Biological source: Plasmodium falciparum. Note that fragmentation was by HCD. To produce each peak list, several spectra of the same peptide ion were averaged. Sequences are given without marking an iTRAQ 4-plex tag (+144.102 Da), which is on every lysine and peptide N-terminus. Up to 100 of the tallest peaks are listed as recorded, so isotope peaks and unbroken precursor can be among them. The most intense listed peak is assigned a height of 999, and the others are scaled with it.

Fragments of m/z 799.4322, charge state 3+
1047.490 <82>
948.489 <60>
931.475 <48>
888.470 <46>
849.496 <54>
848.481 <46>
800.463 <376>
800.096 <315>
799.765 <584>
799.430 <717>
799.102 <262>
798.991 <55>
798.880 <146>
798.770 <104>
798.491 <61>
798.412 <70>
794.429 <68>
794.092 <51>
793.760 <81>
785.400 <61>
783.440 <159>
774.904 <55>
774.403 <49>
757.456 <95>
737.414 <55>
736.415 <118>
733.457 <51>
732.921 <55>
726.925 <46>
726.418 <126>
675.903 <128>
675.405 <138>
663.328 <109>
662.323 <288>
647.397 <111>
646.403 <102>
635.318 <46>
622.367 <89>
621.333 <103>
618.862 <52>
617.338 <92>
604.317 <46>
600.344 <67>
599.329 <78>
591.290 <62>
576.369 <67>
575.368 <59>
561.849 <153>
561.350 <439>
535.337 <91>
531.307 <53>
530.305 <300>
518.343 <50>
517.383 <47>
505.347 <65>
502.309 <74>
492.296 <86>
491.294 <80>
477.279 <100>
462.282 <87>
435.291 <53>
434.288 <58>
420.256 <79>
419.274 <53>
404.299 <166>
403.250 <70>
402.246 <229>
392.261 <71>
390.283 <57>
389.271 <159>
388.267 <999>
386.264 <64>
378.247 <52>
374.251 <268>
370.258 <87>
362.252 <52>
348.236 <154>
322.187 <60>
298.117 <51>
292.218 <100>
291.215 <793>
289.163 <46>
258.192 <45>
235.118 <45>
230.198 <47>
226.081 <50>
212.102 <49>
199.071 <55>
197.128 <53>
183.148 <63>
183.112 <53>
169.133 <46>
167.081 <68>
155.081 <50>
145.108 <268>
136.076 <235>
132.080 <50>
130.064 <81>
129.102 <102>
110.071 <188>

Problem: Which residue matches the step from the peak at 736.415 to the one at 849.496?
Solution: The difference is 113.081, which corresponds to leucine or isoleucine (L/I), residue mass 113.084.

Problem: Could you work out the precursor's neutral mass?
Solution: Result 2395.275 Da; calc: (m/z − 1.00728) × 3.

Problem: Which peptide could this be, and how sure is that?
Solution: SGLQSWEDIDKLNSFPK
Certainty: 99%

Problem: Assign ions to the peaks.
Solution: 145.108 (intact tag) | 289.163 (b2) | 291.215 (y1) | 292.218 (y1 isotope) | 370.258 (y2-H2O) | 374.251 (a3) | 388.267 (y2) | 389.271 (y2 isotope) | 402.246 (b3) | 403.250 (b3 isotope) | 502.309 (a4) | 530.305 (b4) | 531.307 (b4 isotope) | 535.337 (y3) | 561.350 (y7++) | 561.849 (y7++ isotope) | 599.329 (b5-H2O) | 617.338 (b5) | 618.862 (y8++) | 622.367 (y4) | 675.405 (y9++) | 675.903 (y9++ isotope) | 732.921 (y10++) | 736.415 (y5) | 737.414 (y5 isotope) | 774.403 (b11++) | 774.904 (b11++ isotope) | 785.400 (b6-H2O) | 793.760 (p-NH3+++) | 794.092 (p-NH3+++ isotope) | 794.429 (p-NH3+++ 2nd isotope) | 799.430 (p+++) | 799.765 (p+++ isotope) | 800.096 (p+++ 2nd isotope) | 849.496 (y6) | 931.475 (b14++) | 1047.490 (b8)

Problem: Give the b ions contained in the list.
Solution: b2, b3, b4, b5, b8, b11 and b14.

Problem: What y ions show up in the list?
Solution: y1, y2, y3, y4, y5, y6, y7, y8, y9 and y10.

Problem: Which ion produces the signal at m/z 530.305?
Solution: The peak at m/z 530.305 belongs to b4, i.e. the first 4 residues (SGLQ), charge 1+.